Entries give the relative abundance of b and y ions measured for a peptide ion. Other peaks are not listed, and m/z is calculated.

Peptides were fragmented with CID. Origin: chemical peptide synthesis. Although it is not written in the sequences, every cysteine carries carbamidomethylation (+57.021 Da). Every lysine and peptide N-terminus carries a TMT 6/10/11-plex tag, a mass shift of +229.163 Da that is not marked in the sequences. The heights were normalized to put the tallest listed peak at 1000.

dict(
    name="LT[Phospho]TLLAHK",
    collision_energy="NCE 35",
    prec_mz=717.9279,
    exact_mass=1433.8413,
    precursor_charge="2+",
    x=[343.25,376.28,513.33,524.27,530.29,546.80,584.37,625.32,697.46,738.40,810.54,851.48,911.59,922.52,1059.58,1092.60],
    y=[140,320,390,110,10,30,400,60,340,90,260,230,1000,190,120,30],
    ann=["b1","y1","y2","b2","b7^2+","y7^2+","y3","b3","y4","b4","y5","b5","y6","b6","b7","y7"]
)

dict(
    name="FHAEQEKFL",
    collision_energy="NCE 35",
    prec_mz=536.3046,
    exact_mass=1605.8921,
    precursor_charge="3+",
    x=[257.65,279.17,293.17,357.69,377.24,421.72,447.27,486.24,514.30,585.33,615.84,636.43,664.87,714.38,765.47,893.53],
    y=[333,167,222,722,111,1000,111,666,722,278,56,611,500,444,444,278],
    ann=["b2^2+","y2","b3^2+","b4^2+","b1","b5^2+","y5^2+","b6^2+","b2","b3","y8^2+","y3","b7^2+","b4","y4","y5"]
)

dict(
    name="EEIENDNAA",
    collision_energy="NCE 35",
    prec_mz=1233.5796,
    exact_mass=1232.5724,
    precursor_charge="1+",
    x=[359.21,488.26,601.34,730.38,844.42,875.37,959.45,1073.49,1144.53],
    y=[20,190,190,290,150,20,1000,430,550],
    ann=["b1","b2","b3","b4","b5","y8","b6","b7","b8"]
)